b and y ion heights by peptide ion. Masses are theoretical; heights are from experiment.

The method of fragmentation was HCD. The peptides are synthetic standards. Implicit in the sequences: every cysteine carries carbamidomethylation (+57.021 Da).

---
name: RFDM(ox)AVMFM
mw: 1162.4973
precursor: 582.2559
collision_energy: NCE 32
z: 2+
mz_array: [150.058,283.623,297.127,319.142,368.676,419.204,566.239,637.276,736.345,867.385,1014.454]
intensity_array: [38.7,4.9,51.9,6.5,4.9,7.3,8.7,33.9,78.9,100.0,20.7]
assignment: ["y1","b4^2","y2","b5^2","b6^2","b3","b4","b5","b6","b7","b8"]

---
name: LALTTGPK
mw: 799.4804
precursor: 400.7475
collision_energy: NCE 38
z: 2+
mz_array: [147.113,185.128,244.166,301.187,402.235,503.282,616.366,687.404]
intensity_array: [60.4,53.1,88.4,100.0,71.5,70.4,95.5,92.2]
assignment: ["y1","b2","y2","y3","y4","y5","y6","y7"]

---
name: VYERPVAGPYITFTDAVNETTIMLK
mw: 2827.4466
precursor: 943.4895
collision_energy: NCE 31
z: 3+
mz_array: [147.113,260.197,391.237,485.261,504.321,548.283,566.793,605.369,673.859,706.417,744.404,815.441,835.459,872.462,949.502,1048.571,1132.579,1234.635,1245.663,1335.682,1346.710,1482.751,1583.799]
intensity_array: [32.3,25.4,46.9,32.6,24.7,19.5,33.8,22.3,27.9,14.7,14.8,37.6,23.1,61.1,77.5,36.9,100.0,39.3,49.1,42.2,31.2,15.3,16.5]
assignment: ["y1","y2","y3","b9^2","y4","b4","b10^2","y5","b12^2","y6","b6","b7","y7","b8","y8","y9","b10","y11","b11","y12","b12","y13","y14"]

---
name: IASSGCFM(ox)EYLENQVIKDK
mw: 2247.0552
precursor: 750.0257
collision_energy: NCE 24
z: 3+
mz_array: [147.113,185.128,262.140,272.160,390.235,503.319,602.387,836.916,844.489,916.932,945.442,973.531,988.958,1032.474,1067.993]
intensity_array: [5.2,58.5,4.1,9.0,4.8,3.5,3.5,9.3,4.2,9.6,21.9,3.2,24.9,100.0,45.1]
assignment: ["y1","b2","y2","b3","y3","y4","y5","y13^2","y7","y14^2","y15^2","y8","y16^2","y17^2","y18^2"]